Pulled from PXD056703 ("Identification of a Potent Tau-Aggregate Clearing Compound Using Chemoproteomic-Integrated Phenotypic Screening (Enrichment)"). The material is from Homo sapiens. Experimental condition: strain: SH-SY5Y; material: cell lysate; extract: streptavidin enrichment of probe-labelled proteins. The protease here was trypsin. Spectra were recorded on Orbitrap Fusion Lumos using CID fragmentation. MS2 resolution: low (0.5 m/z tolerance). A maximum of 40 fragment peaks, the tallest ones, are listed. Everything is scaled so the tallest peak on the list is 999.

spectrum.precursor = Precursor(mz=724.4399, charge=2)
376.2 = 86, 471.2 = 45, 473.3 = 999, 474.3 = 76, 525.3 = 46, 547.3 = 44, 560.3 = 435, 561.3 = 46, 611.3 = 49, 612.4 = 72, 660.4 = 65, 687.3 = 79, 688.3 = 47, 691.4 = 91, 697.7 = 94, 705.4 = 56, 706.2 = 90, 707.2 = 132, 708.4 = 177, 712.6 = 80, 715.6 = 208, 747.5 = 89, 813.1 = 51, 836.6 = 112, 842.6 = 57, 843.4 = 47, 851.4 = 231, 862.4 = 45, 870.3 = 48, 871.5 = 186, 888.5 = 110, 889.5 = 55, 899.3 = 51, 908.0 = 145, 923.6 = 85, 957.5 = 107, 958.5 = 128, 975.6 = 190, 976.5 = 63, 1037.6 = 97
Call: LLALNSLYSPK(+229.16)
Posterior probability: 0.99
Also possible: none found
Formula: C65[13C]4H115N14[15N]O18; Theoretical neutral mass: 1446.8649 Da; Precursor mass error: +0.2 ppm; Bonds covered: 7 of 10; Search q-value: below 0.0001; From protein: DNA-dependent protein kinase catalytic subunit (PRKDC, P78527); Species: Homo sapiens; Order not fixed by the main ion series: A3-L4, L7-Y8
Explained peaks: 376.2 -> y1 | 473.3 -> y2 | 474.3 -> y2 isotope | 525.3 -> b5 | 560.3 -> y3 | 561.3 -> y3 isotope | 611.3 -> y9++ | 612.4 -> b6 | 705.4 -> y4-H2O | 708.4 -> b7-NH3 | 715.6 -> p-H2O++ | 836.6 -> y5 | 871.5 -> b8-NH3 | 888.5 -> b8 | 889.5 -> b8 isotope | 923.6 -> y6 | 957.5 -> b9-H2O | 958.5 -> b9-NH3 | 975.6 -> b9 | 976.5 -> b9 isotope | 1037.6 -> y7